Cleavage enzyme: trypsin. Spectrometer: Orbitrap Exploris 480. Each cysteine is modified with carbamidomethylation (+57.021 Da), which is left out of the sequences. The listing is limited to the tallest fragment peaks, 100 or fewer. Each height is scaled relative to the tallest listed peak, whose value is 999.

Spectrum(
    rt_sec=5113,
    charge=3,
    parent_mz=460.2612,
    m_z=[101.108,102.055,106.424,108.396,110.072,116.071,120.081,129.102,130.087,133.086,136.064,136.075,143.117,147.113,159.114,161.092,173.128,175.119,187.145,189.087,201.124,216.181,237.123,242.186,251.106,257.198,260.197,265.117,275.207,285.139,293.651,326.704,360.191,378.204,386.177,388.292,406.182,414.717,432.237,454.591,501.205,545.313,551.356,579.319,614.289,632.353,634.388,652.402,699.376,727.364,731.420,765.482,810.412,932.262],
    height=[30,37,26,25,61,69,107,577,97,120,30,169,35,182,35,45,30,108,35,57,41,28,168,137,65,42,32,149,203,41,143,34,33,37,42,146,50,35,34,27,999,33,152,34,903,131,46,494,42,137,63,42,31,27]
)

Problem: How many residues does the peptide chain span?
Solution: 11 amino acid residues.

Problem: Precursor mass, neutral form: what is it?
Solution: Result 1377.762 Da; calc: (m/z − 1.00728) × 3.

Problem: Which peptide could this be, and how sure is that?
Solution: DRNDLITYLKK
Certainty: high

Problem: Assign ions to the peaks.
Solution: b4 (501.205); b5 (614.289); y1-H2O (129.102); y5 (652.402); y2 (275.207); y1 (147.113); immonium Y (136.075); int(TY-CO) (237.123); y4 (551.356); int(TY) (265.117); y3 (388.292); b6 (727.364); int(LK) (242.186); y1-NH3 (130.087); b4++ (251.106); y5-H2O (634.388); y2-H2O (257.198); b3 (386.177); y6 (765.482); a6 (699.376); int(ITY) (378.204); b7++ (414.717); y5++ (326.704); y9-H2O++ (545.313); int(ITY-H2O) (360.191); b7-H2O (810.412); immonium K (101.108); precursor-NH3+++ (454.591)

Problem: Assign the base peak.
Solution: The ion b4 accounts for m/z 501.205: the first 4 residues (DRND), charge 1+.

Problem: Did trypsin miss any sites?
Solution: Yes: after R2 and K10 (2 in all).

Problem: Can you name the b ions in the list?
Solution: b3, b4, b5, b6 and b7.